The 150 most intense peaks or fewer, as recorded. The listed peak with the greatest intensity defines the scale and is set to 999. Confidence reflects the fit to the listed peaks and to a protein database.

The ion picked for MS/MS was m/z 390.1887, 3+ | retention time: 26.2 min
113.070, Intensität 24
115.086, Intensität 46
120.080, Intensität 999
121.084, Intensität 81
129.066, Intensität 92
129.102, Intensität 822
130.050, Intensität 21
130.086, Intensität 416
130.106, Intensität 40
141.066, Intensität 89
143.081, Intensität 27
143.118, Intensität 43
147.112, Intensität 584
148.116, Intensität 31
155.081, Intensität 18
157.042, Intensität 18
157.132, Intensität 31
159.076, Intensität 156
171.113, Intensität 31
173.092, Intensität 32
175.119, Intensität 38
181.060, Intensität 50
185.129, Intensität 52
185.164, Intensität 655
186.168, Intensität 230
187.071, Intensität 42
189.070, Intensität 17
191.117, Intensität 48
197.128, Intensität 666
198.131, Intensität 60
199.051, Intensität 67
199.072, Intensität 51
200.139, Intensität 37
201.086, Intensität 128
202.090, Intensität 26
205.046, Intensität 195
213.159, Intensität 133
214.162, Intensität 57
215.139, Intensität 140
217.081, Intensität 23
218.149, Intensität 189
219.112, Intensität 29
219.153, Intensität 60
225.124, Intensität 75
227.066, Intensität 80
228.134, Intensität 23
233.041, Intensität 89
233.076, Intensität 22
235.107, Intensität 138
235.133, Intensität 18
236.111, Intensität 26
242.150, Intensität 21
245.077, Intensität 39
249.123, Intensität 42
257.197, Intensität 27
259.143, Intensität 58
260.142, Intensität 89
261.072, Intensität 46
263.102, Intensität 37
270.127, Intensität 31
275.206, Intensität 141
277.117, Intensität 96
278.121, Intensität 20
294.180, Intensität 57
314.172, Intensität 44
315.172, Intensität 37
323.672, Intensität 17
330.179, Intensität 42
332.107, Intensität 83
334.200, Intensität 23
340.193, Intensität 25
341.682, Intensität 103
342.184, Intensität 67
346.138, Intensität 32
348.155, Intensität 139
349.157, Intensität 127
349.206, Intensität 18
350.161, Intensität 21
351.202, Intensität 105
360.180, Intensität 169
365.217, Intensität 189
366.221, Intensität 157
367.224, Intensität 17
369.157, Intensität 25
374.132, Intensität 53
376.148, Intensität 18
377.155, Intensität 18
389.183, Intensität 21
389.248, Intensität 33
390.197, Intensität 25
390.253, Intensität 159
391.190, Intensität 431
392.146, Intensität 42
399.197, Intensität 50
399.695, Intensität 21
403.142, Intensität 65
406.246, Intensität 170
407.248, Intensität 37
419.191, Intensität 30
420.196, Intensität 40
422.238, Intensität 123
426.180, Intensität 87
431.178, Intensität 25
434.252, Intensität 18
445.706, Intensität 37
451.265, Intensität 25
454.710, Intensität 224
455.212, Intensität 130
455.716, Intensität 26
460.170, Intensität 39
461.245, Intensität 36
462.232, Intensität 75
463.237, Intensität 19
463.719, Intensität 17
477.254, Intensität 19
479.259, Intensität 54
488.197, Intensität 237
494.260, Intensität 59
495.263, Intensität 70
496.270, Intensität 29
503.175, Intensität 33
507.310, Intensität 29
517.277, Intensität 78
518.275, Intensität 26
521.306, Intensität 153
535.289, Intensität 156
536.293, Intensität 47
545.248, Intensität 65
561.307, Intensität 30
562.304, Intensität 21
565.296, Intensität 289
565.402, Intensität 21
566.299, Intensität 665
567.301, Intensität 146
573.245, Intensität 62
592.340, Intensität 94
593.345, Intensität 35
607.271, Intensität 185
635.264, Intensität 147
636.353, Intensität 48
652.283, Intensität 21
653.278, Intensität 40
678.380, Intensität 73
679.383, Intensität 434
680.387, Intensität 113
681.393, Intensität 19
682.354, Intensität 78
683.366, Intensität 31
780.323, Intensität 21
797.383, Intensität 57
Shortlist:
1) ELEDFEMKK, very high
Modified residues: none
Formula: C51H81N11O18S
Mass error: -3.3 ppm
Source protein: ATP-binding cassette sub-family F member 2 (ABCF2, Q9UG63)
Taxon: Homo sapiens
Neutral mass: 1167.544 Da
Order not fixed by the main ion series: E1-L2
Fragment matches:
m/z 120.080: imm F
m/z 121.084: imm F isotope
m/z 129.102: y1-H2O
m/z 130.086: y1-NH3
m/z 130.106: y1-H2O isotope
m/z 147.112: y1
m/z 148.116: y1 isotope
m/z 215.139: a2
m/z 225.124: b2-H2O
m/z 257.197: y2-H2O
m/z 259.143: y4-H2O++
m/z 275.206: y2
m/z 341.682: y5++
m/z 342.184: y5++ isotope
m/z 374.132: int. EDF-H2O
m/z 389.183: int. EMK
m/z 392.146: int. EDF
m/z 399.197: y6++
m/z 399.695: y6++ isotope
m/z 406.246: y3
m/z 407.248: y3 isotope
m/z 454.710: y7-H2O++
m/z 455.212: y7-H2O++ isotope
m/z 455.716: y7-H2O++ 2nd isotope
m/z 463.719: y7++
m/z 517.277: y4-H2O
m/z 535.289: y4
m/z 536.293: y4 isotope
m/z 682.354: y5
m/z 797.383: y6

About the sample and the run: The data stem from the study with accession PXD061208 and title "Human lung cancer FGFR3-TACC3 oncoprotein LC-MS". The sample analysed here came from Homo sapiens. The sample: strain: A549; material: cell lysate immunoprecipitate; genotype: FGFR3 overexpression; extract: anti-FLAG immunoprecipitation. Proteins were subjected to digestion with trypsin. Fragment spectra were generated by HCD and measured on Orbitrap Exploris 480.